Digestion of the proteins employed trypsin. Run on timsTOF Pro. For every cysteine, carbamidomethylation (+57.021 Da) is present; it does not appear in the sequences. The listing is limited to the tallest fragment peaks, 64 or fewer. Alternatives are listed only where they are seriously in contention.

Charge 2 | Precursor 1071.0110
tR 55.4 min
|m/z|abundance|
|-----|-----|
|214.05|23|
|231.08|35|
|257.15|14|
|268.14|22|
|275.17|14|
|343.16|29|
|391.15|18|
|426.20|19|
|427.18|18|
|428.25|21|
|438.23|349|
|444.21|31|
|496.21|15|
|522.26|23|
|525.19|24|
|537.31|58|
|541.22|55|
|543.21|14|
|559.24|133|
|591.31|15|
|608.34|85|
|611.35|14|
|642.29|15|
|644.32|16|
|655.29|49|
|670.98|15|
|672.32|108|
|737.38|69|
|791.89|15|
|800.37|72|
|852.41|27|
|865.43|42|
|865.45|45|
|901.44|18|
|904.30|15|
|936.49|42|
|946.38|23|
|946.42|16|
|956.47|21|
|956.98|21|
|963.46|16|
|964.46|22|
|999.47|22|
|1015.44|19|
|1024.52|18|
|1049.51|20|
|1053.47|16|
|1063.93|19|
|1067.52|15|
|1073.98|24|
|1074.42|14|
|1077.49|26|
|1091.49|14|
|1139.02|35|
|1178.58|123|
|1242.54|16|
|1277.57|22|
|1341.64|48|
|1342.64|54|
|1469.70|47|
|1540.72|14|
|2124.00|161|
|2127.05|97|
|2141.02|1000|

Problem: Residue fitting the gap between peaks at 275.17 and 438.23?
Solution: The distance between the peaks is 163.06, which fits the residue mass of tyrosine (Y), 163.06.

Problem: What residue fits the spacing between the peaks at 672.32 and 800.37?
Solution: Subtraction gives 128.05, which matches the residue mass of glutamine (Q) (128.06).

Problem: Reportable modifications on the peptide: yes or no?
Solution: Nope.

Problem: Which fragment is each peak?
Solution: 275.17 (y(2) +QK); 438.23 (y(3) +Y); 537.31 (y(4) +V); 608.34 (y(5) +A); 737.38 (y(6) +E); 865.43 (y(7) +Q); 936.49 (y(8) +A); 1178.58 (y(10) +NQ); 1341.64 (y(11) +Y); 1469.70 (y(12) +Q); 791.89 (y(13)++ +L); 956.47 (y(16)++ +LTD); 343.16 (b(3) +DNL); 444.21 (b(4) +T); 559.24 (b(5) +D); 672.32 (b(6) +L); 800.37 (b(7) +Q); 963.46 (b(8) +Y); 1077.49 (b(9) +N); 591.31 (y(5)-NH3); 426.20 (b(4)-H2O); 427.18 (b(4)-NH3); 541.22 (b(5)-H2O); 655.29 (b(6)-NH3); 946.42 (b(8)-NH3); 644.32 (a(6)); 2141.02 (p); 1342.64 (y(11) M+1)

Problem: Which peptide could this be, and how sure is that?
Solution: DNLTDLQYNQAQEAVYQK
Estimated probability: 99%

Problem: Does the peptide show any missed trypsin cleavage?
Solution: The peptide contains none.

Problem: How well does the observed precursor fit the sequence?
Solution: Calc. m/z 1071.0109, error +0.1 ppm.

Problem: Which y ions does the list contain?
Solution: y2, y3, y4, y5, y6, y7, y8, y10, y11, y12, y13 and y16.